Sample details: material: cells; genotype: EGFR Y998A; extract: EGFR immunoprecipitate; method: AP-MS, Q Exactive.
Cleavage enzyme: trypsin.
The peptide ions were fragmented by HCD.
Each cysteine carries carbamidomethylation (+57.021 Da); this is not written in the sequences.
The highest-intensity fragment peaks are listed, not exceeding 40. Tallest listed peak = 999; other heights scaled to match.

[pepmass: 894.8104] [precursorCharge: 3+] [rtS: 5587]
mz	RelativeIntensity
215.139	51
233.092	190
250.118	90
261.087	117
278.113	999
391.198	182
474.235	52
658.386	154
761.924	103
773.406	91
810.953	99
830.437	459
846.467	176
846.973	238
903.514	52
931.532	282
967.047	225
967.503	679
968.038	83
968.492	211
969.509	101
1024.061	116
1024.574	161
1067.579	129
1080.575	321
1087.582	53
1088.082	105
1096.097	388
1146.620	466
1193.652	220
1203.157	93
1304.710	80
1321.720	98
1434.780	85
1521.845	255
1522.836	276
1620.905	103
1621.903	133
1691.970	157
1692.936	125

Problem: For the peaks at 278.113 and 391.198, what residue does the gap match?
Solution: The gap equals 113.085 and corresponds to leucine or isoleucine (L/I), which has a residue mass of 113.084.

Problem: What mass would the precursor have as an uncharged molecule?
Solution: 2681.409 Da, i.e. (m/z − 1.00728) × 3.

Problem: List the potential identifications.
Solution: YNLTGSNAGLAVSLQLLHGDIEQIR (prob. 99%)

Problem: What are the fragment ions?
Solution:
215.139  LT internal
250.118  a2
261.087  b2-NH3
278.113  b2
391.198  b3
474.235  b4-H2O
658.386  y5
773.406  y6
810.953  y14^2
830.437  y7
846.467  y15^2
846.973  y15^2 iso1
931.532  y17^2
967.047  y18^2
967.503  y8
1024.061  y19^2
1067.579  y20^2
1080.575  y9
1087.582  y21-NH3^2
1088.082  y21-NH3^2 iso1
1096.097  y21^2
1146.620  y22^2
1193.652  y10
1203.157  y23^2
1304.710  y11-NH3
1321.720  y11
1434.780  y12
1521.845  y13
1522.836  y13 iso1
1620.905  y14
1621.903  y14 iso1
1691.970  y15

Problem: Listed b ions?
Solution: b2 and b3.

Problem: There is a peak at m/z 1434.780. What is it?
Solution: Identity of m/z 1434.780: y12 - the last 12 residues (LQLLHGDIEQIR), charge 1+.

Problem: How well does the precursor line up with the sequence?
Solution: The error is -1.6 ppm, given a calculated m/z of 894.8118.

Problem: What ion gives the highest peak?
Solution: Assignment for m/z 278.113: b2, i.e. the first 2 residues (YN), charge 1+.